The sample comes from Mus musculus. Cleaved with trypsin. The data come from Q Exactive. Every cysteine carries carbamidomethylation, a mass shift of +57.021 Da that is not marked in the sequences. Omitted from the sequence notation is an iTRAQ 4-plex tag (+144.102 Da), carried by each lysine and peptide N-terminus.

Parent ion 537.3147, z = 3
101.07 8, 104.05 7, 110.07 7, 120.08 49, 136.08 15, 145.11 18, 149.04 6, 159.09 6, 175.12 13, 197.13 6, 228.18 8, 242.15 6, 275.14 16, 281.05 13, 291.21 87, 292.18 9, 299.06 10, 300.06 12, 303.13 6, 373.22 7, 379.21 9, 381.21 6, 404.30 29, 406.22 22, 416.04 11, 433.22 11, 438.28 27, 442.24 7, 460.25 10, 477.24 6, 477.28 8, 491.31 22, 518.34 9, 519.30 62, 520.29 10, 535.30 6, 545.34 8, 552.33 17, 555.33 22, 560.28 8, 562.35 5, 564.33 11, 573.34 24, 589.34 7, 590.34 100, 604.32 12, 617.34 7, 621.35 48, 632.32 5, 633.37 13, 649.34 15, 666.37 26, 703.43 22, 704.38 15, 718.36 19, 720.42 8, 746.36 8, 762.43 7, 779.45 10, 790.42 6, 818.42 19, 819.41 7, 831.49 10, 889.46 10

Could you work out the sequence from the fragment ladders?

Precursor record: m/z 537.3147 | charge 3+ | neutral mass 1608.922 Da.

y-ion series, C-terminus onward, starting at 19.018 (water plus a proton):
y1 291.21: +272.19 = K(+144.10)
y2 438.28: +147.07 = F
y3 552.33: +114.05 = N
y4 666.37: +114.04 = N
y5 779.45: +113.08 = L/I
Taking the last y ion from MH+ leaves 830.48 = residues not identified by this step

b ladder as read from the N-terminus, with a proton (1.007) as the base:
b1 292.18: +291.17 = F with the terminal +144.10
b2 406.22: +114.04 = N
b3 519.30: +113.08 = L/I
b4 590.34: +71.04 = A
b5 703.43: +113.09 = L/I
b6 831.49: +128.06 = Q

Peptide: FNLALQINNFK | calculated mass: 1608.923 Da. The ladders do not distinguish L from I.

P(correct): 0.99
Fragment ions: [(101.07, "Imm-Q"), (120.08, "Imm-F"), (145.11, "intact tag"), (242.15, "internal-LQ"), (291.21, "y1"), (292.18, "b1"), (406.22, "b2"), (438.28, "y2"), (491.31, "a3"), (519.30, "b3"), (535.30, "y3-NH3"), (552.33, "y3"), (590.34, "b4"), (649.34, "y4-NH3"), (666.37, "y4"), (703.43, "b5"), (762.43, "y5-NH3"), (779.45, "y5"), (831.49, "b6")]